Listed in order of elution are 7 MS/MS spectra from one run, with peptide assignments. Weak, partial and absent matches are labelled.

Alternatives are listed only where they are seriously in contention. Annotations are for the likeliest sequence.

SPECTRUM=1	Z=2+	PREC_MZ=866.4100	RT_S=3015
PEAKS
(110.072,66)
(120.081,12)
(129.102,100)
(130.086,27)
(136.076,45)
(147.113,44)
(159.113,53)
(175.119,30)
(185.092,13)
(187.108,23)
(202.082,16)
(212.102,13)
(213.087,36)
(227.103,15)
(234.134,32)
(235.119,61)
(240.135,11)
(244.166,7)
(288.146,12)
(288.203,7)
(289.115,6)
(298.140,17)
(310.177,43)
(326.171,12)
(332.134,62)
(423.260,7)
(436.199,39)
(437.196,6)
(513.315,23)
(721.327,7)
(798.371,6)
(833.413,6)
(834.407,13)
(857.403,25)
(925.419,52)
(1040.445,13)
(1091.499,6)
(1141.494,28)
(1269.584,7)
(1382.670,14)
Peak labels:
m/z 175.12: y1
m/z 436.20: y3
m/z 721.33: y6
m/z 925.42: y8
m/z 1040.45: y9
m/z 1141.49: y10
m/z 1269.58: y11
m/z 1382.67: y12
m/z 235.12: b2
m/z 332.13: b3-H2O
m/z 857.40: parent-H2O(2+)
m/z 185.09: internal-PD-CO
m/z 213.09: internal-PD
m/z 326.17: internal-PDL
m/z 110.07: immonium H
m/z 120.08: immonium F
Best match: HPDLKTDGFGIDTC[Carbamidomethyl]R - 99%
Intensity explained: 47%; Bonds covered: 9 of 14

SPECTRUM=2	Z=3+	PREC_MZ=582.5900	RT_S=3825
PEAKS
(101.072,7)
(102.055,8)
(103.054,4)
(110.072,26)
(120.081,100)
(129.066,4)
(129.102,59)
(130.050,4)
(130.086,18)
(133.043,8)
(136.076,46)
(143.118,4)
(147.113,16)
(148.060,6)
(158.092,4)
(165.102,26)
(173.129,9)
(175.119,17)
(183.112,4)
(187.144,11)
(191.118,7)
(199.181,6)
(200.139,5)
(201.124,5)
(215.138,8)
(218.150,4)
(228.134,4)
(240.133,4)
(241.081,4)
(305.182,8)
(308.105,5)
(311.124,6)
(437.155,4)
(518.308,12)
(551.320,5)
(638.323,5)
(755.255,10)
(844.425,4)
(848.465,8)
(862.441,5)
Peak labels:
m/z 147.11: y1
m/z 218.15: y2
m/z 305.18: y3
m/z 551.32: y5
m/z 862.44: y8
m/z 308.11: b2
m/z 129.10: y1-H2O
m/z 130.09: y1-NH3
m/z 200.14: y2-H2O
m/z 201.12: y2-NH3
m/z 844.43: y8-H2O
m/z 101.07: immonium Q
m/z 102.06: immonium E
m/z 110.07: immonium H
m/z 120.08: immonium F
m/z 133.04: immonium C(cam)
Best match: FC[Carbamidomethyl]QEN[Deamidated]GFSSHFVSAK - 75% / FC[Carbamidomethyl]Q[Deamidated]ENGFSSHFVSAK - 10%
Localization is not certain.

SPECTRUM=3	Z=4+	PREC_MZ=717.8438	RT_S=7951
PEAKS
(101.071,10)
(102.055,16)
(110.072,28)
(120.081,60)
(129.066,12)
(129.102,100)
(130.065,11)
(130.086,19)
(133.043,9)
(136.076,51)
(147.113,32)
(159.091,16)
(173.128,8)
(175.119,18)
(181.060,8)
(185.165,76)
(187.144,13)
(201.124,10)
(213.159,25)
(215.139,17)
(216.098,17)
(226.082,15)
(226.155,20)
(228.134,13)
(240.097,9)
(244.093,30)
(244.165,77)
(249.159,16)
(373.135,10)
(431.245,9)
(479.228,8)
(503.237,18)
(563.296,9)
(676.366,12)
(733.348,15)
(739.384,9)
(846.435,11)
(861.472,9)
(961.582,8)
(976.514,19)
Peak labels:
m/z 147.11: y1
m/z 244.17: y2
m/z 676.37: y6
m/z 431.25: y8(2+)
m/z 976.51: y9
m/z 213.16: b2
m/z 129.10: y1-H2O
m/z 130.09: y1-NH3
m/z 226.16: y2-H2O
m/z 185.17: a2
m/z 216.10: internal-NE-CO
m/z 226.08: internal-NE-H2O
m/z 228.13: internal-LN
m/z 244.09: internal-NE
m/z 373.14: internal-NEE
m/z 101.07: immonium Q
m/z 102.06: immonium E
m/z 120.08: immonium F
m/z 133.04: immonium C(cam)
m/z 136.08: immonium Y
m/z 159.09: immonium W
Best match: VLNEEC[Carbamidomethyl]DQNWYKAELN[Deamidated]GKDGFIPK - 90%
Intensity explained: 73%; Bonds covered: 6 of 23

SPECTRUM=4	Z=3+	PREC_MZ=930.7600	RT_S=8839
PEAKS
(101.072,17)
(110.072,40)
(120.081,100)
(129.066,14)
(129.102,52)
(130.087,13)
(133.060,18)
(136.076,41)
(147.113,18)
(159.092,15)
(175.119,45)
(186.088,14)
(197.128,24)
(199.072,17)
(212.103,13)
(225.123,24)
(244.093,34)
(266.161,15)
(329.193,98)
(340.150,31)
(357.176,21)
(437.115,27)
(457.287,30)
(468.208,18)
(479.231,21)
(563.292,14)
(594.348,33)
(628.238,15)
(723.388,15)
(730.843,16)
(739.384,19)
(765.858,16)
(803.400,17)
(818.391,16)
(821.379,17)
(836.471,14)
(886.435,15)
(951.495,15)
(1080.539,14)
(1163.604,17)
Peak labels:
m/z 175.12: y1
m/z 329.19: y3
m/z 457.29: y4
m/z 594.35: y5
m/z 723.39: y6
m/z 836.47: y7
m/z 951.50: y8
m/z 1080.54: y9
m/z 765.86: y13(2+)
m/z 886.44: y15(2+)
m/z 357.18: b3
m/z 821.38: y14-NH3(2+)
m/z 225.12: b2-NH3
m/z 340.15: b3-NH3
m/z 468.21: b4-H2O
m/z 628.24: b5-H2O
m/z 101.07: a1
m/z 266.16: internal-HK
m/z 110.07: immonium H
m/z 136.08: immonium Y
Best match: QLDQ[Deamidated]C[Carbamidomethyl]EMILQASEYEDLEHKPGR - 50% / Q[Deamidated]LDQC[Carbamidomethyl]EMILQASEYEDLEHKPGR - 20% / QLDQC[Carbamidomethyl]EMILQASEYEDLEHKPGR selected as M+1 - 20% / QLDQC[Carbamidomethyl]EMILQ[Deamidated]ASEYEDLEHKPGR - 10%

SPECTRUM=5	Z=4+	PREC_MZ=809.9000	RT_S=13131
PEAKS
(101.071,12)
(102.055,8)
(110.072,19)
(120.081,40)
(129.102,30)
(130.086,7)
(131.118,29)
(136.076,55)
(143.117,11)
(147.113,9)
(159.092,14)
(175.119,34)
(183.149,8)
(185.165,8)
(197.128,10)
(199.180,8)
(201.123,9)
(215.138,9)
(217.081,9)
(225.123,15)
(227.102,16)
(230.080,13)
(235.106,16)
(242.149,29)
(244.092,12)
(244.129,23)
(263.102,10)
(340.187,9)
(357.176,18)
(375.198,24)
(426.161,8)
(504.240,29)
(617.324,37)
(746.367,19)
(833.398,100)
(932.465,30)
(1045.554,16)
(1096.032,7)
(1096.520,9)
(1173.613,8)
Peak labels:
m/z 175.12: y1
m/z 375.20: y3
m/z 617.32: y5
m/z 746.37: y6
m/z 833.40: y7
m/z 932.47: y8
m/z 1045.55: y9
m/z 1173.61: y10
m/z 242.15: b2
m/z 357.18: b3
m/z 504.24: b4
m/z 1096.52: b19(2+)
m/z 225.12: b2-NH3
m/z 217.08: internal-SE
m/z 227.10: internal-PE
m/z 235.11: internal-DF-CO
m/z 244.09: internal-QD
m/z 263.10: internal-DF
m/z 340.19: internal-PEI
m/z 101.07: immonium Q
m/z 102.06: immonium E
m/z 110.07: immonium H
m/z 120.08: immonium F
m/z 136.08: immonium Y
Best match: LQDFYDSTAGKFN[Deamidated]HPEIVQLVSELEAER - 85% / something else - 15%
Intensity explained: 74%; Bonds covered: 11 of 27

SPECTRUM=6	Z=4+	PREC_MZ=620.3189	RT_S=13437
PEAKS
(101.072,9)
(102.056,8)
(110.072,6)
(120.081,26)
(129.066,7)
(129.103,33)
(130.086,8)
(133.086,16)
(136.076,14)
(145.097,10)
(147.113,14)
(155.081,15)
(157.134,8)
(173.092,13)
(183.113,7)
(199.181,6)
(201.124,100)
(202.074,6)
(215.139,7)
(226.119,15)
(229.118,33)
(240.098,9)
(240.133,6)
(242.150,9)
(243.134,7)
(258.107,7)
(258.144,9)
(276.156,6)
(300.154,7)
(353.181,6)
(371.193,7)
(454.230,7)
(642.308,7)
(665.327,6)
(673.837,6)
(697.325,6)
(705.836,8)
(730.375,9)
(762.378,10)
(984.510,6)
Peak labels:
m/z 147.11: y1
m/z 276.16: y2
m/z 705.84: y11(2+)
m/z 762.38: y12(2+)
m/z 229.12: b2
m/z 300.15: b3
m/z 129.10: y1-H2O
m/z 130.09: y1-NH3
m/z 258.14: y2-H2O
m/z 984.51: y8-CH4SO
m/z 673.84: y11-CH4SO(2+)
m/z 697.33: y11-NH3(2+)
m/z 730.38: y12-CH4SO(2+)
m/z 454.23: b5-H2O
m/z 201.12: a2
m/z 145.10: internal-AT-CO
m/z 155.08: internal-AT-H2O
m/z 173.09: internal-AT
m/z 215.14: internal-LE-CO
m/z 240.10: internal-EQ-H2O
m/z 242.15: internal-QL
m/z 243.13: internal-LE
m/z 258.11: internal-EQ
m/z 353.18: internal-LEQ-H2O
m/z 371.19: internal-LEQ
m/z 101.07: immonium Q
m/z 102.06: immonium E
m/z 136.08: immonium Y
Best match: DLATALEQLLQAYPRDM[Oxidation]EKEK - 90%
Intensity explained: 77%; Bonds covered: 6 of 20

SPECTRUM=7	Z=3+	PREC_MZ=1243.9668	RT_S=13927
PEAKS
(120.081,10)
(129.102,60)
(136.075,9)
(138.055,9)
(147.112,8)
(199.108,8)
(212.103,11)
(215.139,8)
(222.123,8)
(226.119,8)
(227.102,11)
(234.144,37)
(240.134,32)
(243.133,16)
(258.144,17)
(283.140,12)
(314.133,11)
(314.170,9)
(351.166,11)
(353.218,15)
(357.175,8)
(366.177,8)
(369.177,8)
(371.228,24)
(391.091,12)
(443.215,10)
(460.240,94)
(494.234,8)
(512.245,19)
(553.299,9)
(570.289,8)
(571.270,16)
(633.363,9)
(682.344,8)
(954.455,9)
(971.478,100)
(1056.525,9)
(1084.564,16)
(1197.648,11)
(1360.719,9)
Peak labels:
m/z 147.11: y1
m/z 234.14: y2
m/z 460.24: y4
m/z 971.48: y9
m/z 1084.56: y10
m/z 1197.65: y11
m/z 1360.72: y12
m/z 258.14: b2
m/z 371.23: b3
m/z 1056.53: b9
m/z 129.10: y1-H2O
m/z 443.22: y4-NH3
m/z 570.29: y5-H2O
m/z 571.27: y5-NH3
m/z 954.46: y9-NH3
m/z 240.13: b2-H2O
m/z 353.22: b3-H2O
m/z 553.30: b5-H2O
m/z 682.34: b6-H2O
m/z 199.11: internal-PE-CO
m/z 212.10: internal-PN
m/z 215.14: internal-IE-CO
m/z 226.12: internal-QP
m/z 227.10: internal-PE
m/z 243.13: internal-IE
m/z 283.14: internal-PNA
m/z 314.13: internal-PES
m/z 314.17: internal-IEA
m/z 357.18: internal-LQD
m/z 391.09: internal-C[Carbamidomethyl]N[Deamidated]D
m/z 512.25: internal-PNATQ
m/z 136.08: immonium Y
Best match: EKIEAELQDIC[Carbamidomethyl]N[Deamidated]DVLELLDKYLIPNATQPESK - 60% / EKIEAELQDIC[Carbamidomethyl]NDVLELLDKYLIPNATQPESK selected as M+1 - 25% / something else - 15%
The 1 Da shift has two readings: isotope or deamidation.

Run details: Source organism: Homo sapiens. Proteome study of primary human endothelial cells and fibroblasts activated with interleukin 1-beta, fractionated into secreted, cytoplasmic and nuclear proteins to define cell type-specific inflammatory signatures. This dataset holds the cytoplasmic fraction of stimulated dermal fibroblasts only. Sample details: material: primary fibroblasts; treatment: interleukin 1-beta; extract: cytoplasmic fraction; method: Q Exactive, data-dependent, label-free. Digestion was done with trypsin. Fragmented using HCD.